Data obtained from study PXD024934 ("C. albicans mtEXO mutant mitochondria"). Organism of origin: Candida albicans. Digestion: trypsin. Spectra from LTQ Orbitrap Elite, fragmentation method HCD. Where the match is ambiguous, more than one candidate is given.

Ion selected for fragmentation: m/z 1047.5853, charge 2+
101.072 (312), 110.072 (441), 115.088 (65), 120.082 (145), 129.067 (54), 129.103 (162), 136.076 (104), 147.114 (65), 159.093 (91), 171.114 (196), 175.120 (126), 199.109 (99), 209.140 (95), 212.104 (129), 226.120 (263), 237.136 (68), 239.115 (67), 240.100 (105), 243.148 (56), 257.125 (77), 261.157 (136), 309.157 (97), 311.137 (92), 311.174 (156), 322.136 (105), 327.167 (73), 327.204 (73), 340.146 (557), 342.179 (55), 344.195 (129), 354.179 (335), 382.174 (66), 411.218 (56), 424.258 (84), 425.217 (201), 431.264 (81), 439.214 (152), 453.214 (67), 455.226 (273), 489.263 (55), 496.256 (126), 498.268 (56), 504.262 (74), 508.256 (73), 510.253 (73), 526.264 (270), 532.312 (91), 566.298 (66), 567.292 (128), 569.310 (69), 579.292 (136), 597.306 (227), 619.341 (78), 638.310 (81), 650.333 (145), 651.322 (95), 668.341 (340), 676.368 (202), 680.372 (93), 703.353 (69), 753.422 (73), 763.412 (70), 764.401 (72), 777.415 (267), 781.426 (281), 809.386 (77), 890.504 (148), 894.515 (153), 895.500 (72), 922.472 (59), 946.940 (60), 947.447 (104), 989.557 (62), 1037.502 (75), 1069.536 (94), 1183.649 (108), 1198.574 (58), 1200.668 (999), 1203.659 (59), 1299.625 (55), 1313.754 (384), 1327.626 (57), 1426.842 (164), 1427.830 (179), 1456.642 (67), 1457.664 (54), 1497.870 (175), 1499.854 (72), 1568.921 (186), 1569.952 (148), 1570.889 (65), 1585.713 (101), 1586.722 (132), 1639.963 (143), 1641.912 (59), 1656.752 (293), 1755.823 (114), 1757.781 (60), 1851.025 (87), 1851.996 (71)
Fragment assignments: 147.114 y1+ | 261.157 y2+ | 431.264 y4+ | 532.312 y5+ | 619.341 y6+ | 676.368 y7+ | 777.415 y8+ | 890.504 y9+ | 989.557 y10+ | 1200.668 y12+ | 1313.754 y13+ | 1426.842 y14+ | 1497.870 y15+ | 1568.921 y16+ | 1639.963 y17+ | 199.109 b2+ | 327.167 b3+ | 455.226 b4+ | 526.264 b5+ | 597.306 b6+ | 668.341 b7+ | 781.426 b8+ | 894.515 b9+ | 129.103 y1-H2O+ | 243.148 y2-H2O+ | 1183.649 y12-NH3+ | 309.157 b3-H2O+ | 508.256 b5-H2O+ | 579.292 b6-H2O+ | 650.333 b7-H2O+ | 651.322 b7-NH3+ | 763.412 b8-H2O+ | 764.401 b8-NH3+ | 171.114 a2+ | 498.268 a5+ | 569.310 a6+ | 212.104 PN internal | 226.120 PQ internal | 257.125 QQ internal | 311.174 PNV internal | 327.204 NVI internal | 342.179 QAAA internal | 354.179 PQQ internal | 424.258 IPNV internal | 425.217 PQQA internal | 496.256 PQQAA internal | 567.292 PQQAAA internal | 101.072 immonium Q
Candidates, best first:
#1 TPQQAAAIIPNVITGSTGLNK (almost certain, 99%)
Mods: none
Chemical formula: C91H156N26O30
Precursor mass error: +3.8 ppm
Share of listed intensity explained: 60%
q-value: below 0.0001
From protein: MHD domain-containing protein (CAALFM_C400420CA, A0A1D8PL12)
Location: 17-37
Protein's organism: Candida albicans
Neutral mass: 2093.156 Da